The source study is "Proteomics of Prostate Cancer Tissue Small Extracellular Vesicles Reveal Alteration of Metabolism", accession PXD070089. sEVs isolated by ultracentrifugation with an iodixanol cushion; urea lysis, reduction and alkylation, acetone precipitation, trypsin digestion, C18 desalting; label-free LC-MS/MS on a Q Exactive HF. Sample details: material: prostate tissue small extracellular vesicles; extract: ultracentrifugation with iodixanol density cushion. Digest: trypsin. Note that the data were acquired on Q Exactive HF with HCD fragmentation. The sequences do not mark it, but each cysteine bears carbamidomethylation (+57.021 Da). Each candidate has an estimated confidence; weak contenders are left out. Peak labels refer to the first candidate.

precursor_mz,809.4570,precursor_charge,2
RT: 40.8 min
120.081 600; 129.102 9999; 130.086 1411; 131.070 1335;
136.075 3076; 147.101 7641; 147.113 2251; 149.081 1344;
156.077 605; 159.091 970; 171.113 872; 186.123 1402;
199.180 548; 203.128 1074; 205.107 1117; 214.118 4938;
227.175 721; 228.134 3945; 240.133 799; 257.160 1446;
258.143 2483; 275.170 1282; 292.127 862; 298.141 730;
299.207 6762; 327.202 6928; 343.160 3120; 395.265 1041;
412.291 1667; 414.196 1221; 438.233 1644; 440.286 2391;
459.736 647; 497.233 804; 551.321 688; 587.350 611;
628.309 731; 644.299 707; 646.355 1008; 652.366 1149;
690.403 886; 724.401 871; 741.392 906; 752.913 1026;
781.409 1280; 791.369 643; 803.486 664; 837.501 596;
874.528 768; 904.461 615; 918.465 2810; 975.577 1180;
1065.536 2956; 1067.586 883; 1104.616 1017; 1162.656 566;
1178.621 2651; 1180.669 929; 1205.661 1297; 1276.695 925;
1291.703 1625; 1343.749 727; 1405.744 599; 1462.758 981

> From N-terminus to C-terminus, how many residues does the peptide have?
A total of 14 residues.

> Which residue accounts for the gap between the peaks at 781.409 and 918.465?
Gap: 137.056 | Match: histidine (H) | Residue mass: 137.059

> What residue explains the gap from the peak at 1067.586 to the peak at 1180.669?
The residue mass of leucine or isoleucine (L/I) is 113.084, which matches the gap of 113.083.

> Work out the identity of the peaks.
147.113: y1 +K
275.170: y2 +Q
438.233: y3 +Y
551.321: y4 +L
652.366: y5 +T
781.409: y6 +E
918.465: y7 +H
459.736: y7 2+
1065.536: y8 +F
1178.621: y9 +L
1291.703: y10 +I
646.355: y10 2+
724.401: y12 2+ +GV
752.913: y13 2+ +G
171.113: b2 +IG
228.134: b3 +G
327.202: b4 +V
440.286: b5 +I
837.501: b8 +LFH
1067.586: b10 +ET
1180.669: b11 +L
1343.749: b12 +Y
129.102: y1-H2O
130.086: y1-NH3
257.160: y2-H2O
258.143: y2-NH3
1162.656: b11-H2O
299.207: a4
412.291: a5
199.180: int IL-CO
214.118: int GGV
227.175: int IL
292.127: int YQ
120.081: F immonium
136.075: Y immonium

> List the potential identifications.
{"IGGVILFHETLYQK": "confident, 99%"}

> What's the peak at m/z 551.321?
Assignment for m/z 551.321: y4, i.e. the last 4 residues (LYQK), charge 1+.